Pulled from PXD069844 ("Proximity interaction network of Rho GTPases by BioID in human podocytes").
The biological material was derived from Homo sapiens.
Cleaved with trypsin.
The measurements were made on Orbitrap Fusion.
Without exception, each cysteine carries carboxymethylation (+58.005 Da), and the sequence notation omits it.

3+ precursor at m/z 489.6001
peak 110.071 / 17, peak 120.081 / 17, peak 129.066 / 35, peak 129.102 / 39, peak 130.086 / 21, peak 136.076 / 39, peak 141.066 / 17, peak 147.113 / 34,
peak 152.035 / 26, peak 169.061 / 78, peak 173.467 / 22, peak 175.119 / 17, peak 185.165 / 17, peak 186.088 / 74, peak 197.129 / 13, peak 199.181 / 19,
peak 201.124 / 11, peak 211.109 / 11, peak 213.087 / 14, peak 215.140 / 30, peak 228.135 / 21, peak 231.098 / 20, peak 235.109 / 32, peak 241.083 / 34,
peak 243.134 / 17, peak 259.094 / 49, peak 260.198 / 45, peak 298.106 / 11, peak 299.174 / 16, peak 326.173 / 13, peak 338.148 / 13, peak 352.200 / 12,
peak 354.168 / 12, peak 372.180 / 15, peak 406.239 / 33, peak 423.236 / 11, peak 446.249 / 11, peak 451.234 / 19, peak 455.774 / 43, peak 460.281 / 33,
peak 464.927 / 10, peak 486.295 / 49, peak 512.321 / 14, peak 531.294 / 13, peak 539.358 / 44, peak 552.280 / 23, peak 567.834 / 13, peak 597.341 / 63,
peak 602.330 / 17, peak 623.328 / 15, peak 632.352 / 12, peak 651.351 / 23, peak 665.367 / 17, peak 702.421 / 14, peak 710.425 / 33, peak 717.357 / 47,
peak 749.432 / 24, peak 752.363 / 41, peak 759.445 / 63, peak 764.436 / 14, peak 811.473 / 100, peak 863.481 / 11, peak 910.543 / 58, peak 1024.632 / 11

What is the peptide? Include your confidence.
GQEEIVTLHAEIK
Reliability: 99%

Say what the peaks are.
* 110.071 = immonium H
* 129.102 = y1-H2O
* 130.086 = y1-NH3
* 147.113 = y1
* 169.061 = b2-NH3
* 186.088 = b2
* 197.129 = int TL-H2O
* 201.124 = int VT
* 215.140 = int TL
* 231.098 = int EE-CO
* 241.083 = int EE-H2O
* 243.134 = int EI
* 259.094 = int EE
* 260.198 = y2
* 298.106 = b3-NH3
* 299.174 = y5++
* 338.148 = int HAE
* 352.200 = int TLH
* 354.168 = int EEI-H2O
* 372.180 = int EEI
* 406.239 = y7++
* 423.236 = int TLHA
* 451.234 = int LHAE
* 455.774 = y8++
* 460.281 = y4
* 512.321 = y9++
* 567.834 = y10-H2O++
* 597.341 = y5
* 632.352 = y11-H2O++
* 710.425 = y6
* 811.473 = y7
* 910.543 = y8

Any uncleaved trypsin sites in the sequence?
It has none.